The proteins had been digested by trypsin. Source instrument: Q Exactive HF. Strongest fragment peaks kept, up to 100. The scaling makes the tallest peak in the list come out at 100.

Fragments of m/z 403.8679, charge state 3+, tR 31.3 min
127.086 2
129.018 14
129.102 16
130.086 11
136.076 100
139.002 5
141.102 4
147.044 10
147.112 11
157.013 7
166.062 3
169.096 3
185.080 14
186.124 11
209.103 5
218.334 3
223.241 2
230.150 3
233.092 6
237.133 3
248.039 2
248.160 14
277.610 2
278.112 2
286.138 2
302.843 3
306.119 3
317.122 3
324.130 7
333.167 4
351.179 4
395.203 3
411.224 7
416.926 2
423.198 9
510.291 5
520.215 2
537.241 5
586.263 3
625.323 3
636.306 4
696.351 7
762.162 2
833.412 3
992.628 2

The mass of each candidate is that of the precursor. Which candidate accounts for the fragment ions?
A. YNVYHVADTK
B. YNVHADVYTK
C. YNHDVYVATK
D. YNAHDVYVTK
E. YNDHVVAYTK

YNVHADVYTK, option B.

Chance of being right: 0.99
Interpreted peaks: 129.10 y1-18, 130.09 y1-17, 136.08 imm(Y), 147.11 y1, 209.10 internal HA, 230.15 y2-18, 237.13 internal VH, 248.16 y2, 278.11 b2, 286.14 internal ADV, 324.13 internal HAD, 351.18 internal NVH, 411.22 y3, 423.20 internal VHAD, 510.29 y4, 625.32 y5, 696.35 y6, 833.41 y7